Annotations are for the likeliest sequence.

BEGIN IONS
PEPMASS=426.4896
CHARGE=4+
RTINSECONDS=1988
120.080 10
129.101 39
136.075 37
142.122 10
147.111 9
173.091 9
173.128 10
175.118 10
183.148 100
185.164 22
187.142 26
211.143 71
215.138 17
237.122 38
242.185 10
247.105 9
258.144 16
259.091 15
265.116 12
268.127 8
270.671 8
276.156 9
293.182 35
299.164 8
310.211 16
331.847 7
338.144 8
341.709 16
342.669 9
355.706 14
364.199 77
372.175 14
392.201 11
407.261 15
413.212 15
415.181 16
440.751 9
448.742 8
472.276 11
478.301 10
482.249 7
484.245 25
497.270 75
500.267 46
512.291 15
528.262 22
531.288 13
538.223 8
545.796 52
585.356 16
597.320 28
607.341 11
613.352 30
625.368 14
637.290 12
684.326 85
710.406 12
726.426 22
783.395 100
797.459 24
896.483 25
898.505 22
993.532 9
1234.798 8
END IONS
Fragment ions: y1 +K (147.111) | y2 +E (276.156) | y3 +H (413.212) | y4 +A (484.245) | y6 +AE (684.326) | y6^2 (342.669) | y7 +V (783.395) | y7^2 (392.201) | y8 +L (896.483) | y8^2 (448.742) | y9 +P (993.532) | y9^2 (497.270) | y9^3 (331.847) | y10^2 +P (545.796) | y10^3 (364.199) | b2 +LK (242.185) | b4 +EE (500.267) | b5 +I (613.352) | b6 +P (710.406) | b6^2 (355.706) | y1-H2O (129.101) | y2-H2O (258.144) | a4 (472.276) | a5 (585.356) | internal IP-CO (183.148) | internal IP (211.143) | internal EE (259.091) | internal PLV (310.211) | internal EAH (338.144) | internal EEI (372.175) | internal PPLV (407.261) | internal PPLVA (478.301) | internal PPLVAE (607.341)
ID: LKEEIPPLVAEAHEK
Est. probability: 99%
Alternative assignments: none
Elemental formula: C77H127N19O24
Matched intensity: 66%
Observed mass: 1701.929 Da

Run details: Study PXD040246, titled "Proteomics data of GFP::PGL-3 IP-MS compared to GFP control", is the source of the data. The sample was sourced from Caenorhabditis elegans. Sample conditions: material: embryos; treatment: heat stress (26 °C); extract: GFP-Trap immunoprecipitation. The digesting enzyme was trypsin. Spectra from Orbitrap Exploris 480, fragmentation method HCD.